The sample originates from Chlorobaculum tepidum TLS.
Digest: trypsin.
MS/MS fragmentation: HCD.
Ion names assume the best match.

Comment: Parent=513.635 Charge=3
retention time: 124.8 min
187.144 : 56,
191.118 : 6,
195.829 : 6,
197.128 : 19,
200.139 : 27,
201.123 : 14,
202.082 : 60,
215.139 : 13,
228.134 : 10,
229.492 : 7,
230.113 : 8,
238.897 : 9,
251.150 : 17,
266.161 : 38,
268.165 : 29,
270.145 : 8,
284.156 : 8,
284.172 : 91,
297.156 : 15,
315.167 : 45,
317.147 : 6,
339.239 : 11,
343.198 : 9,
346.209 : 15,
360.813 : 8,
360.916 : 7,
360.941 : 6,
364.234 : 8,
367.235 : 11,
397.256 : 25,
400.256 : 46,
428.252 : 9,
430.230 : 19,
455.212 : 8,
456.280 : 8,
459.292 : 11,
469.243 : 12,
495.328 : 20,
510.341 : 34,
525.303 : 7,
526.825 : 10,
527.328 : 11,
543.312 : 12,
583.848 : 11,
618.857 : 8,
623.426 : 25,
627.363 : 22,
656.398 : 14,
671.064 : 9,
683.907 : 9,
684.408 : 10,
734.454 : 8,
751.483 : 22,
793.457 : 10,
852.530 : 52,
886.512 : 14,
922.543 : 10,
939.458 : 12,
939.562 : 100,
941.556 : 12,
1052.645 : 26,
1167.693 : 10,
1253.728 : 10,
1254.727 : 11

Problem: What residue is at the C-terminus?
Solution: It is lysine (K).

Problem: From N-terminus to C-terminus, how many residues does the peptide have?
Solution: Its length is 14 residues.

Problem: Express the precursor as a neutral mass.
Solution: 1537.883 Da [(m/z − 1.00728) × 3].

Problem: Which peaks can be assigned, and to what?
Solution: 284.17 (y2) | 397.26 (y3) | 510.34 (y4) | 623.43 (y5) | 751.48 (y6) | 852.53 (y7) | 939.56 (y8) | 1052.65 (y9) | 526.83 (y9²⁺) | 583.85 (y10²⁺) | 1253.73 (y11) | 627.36 (y11²⁺) | 683.91 (y12²⁺) | 266.16 (y2-H2O) | 734.45 (y6-NH3) | 922.54 (y8-NH3) | 618.86 (y11-NH3²⁺) | 268.17 (b3-H2O) | 469.24 (b5-H2O) | 187.14 (int TL-CO) | 197.13 (int TL-H2O) | 200.14 (int NL-CO) | 201.12 (int LS) | 202.08 (int SN) | 215.14 (int TL) | 228.13 (int NL) | 230.11 (int TQ) | 251.15 (int IH) | 297.16 (int LSN-H2O) | 315.17 (int LSN) | 317.15 (int STQ) | 343.20 (int TQL) | 364.23 (int LIH) | 428.25 (int LSNL) | 430.23 (int LSTQ) | 456.28 (int TQLL) | 527.33 (y9²⁺ isotope) | 684.41 (y12²⁺ isotope) | 1254.73 (y11 isotope)

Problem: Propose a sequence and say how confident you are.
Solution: ATLSNLSTQLLIHK
ID confidence: confident, 99%
Alternative assignments: none

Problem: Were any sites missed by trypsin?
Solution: There are none.

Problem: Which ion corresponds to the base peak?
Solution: For m/z 939.562, the assignment is y8: the last 8 residues (STQLLIHK), charge 1+.